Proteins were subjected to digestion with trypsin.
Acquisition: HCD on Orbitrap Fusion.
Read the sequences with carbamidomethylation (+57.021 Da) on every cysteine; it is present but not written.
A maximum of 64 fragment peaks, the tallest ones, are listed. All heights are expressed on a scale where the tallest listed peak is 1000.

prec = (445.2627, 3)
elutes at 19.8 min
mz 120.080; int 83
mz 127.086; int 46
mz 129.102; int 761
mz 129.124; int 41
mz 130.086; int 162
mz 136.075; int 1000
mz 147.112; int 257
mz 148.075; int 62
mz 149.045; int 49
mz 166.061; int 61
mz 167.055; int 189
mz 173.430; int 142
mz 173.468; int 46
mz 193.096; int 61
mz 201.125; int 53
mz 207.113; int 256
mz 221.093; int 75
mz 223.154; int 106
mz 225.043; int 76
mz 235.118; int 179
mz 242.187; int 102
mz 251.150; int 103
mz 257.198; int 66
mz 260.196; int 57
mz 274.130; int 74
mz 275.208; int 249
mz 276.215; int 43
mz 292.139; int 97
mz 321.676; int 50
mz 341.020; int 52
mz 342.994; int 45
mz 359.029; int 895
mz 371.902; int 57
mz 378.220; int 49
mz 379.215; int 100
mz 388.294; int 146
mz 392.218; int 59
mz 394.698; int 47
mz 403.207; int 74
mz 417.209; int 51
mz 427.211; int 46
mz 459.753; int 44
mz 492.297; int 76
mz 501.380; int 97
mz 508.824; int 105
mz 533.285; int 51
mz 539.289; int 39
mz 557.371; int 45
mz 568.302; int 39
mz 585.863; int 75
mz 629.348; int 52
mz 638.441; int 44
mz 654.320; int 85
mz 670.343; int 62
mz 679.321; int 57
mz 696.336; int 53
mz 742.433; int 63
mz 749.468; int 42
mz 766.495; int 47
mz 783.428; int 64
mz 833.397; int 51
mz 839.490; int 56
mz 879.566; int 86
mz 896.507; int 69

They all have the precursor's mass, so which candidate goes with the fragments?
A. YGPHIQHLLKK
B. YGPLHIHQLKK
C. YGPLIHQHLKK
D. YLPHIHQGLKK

A - YGPHIQHLLKK. Matched b and y fragment ions: 13 for A, 7 for B, 6 for C and 4 for D.

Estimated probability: 0.99
Matched peaks: 136.075 is immonium Y, 129.102 is y1-H2O, 147.112 is y1, 275.208 is y2, 130.086 is y1-NH3, 388.294 is y3, 508.824 is y8++, 501.380 is y4, 292.139 is GPH internal, 879.566 is y7, 492.297 is IQHL internal, 221.093 is b2, 585.863 is y10++, 257.198 is y2-H2O, 193.096 is a2, 371.902 is y9+++, 679.321 is b6-NH3, 696.336 is b6, 833.397 is b7, 417.209 is b7++, 766.495 is y6, 638.441 is y5, 749.468 is y6-NH3